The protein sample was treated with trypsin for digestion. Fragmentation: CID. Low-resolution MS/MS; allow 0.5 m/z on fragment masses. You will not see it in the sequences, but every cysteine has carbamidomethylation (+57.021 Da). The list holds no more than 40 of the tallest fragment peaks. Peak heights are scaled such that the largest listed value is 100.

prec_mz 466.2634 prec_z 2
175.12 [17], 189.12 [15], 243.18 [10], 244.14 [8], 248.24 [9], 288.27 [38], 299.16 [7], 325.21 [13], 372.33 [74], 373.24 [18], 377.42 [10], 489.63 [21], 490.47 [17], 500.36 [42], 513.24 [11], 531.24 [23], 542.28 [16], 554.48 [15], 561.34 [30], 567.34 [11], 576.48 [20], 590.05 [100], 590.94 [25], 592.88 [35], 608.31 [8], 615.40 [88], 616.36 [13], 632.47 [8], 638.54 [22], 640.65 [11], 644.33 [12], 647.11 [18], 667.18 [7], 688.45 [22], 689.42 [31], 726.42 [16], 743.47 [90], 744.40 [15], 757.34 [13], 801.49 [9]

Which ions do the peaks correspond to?
| m/z | ion |
|---|---|
| 175.12 | y1 |
| 189.12 | b2 |
| 288.27 | y2 |
| 299.16 | b3-H2O |
| 372.33 | y6^2 |
| 500.36 | y4 |
| 513.24 | b5-H2O |
| 531.24 | b5 |
| 615.40 | y5 |
| 616.36 | y5 iso1 |
| 644.33 | b6 |
| 726.42 | y6-NH3 |
| 743.47 | y6 |
| 744.40 | y6 iso1 |
| 757.34 | b7 |

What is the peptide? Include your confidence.
STQDVLIR
Conf.: 0.99

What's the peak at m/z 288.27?
The peak at m/z 288.27 is the ion y2, which here means the last 2 residues (IR), charge 1+.

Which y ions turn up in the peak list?
y1, y2, y4, y5 and y6.

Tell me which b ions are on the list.
b2, b5, b6 and b7.

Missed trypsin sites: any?
None were missed.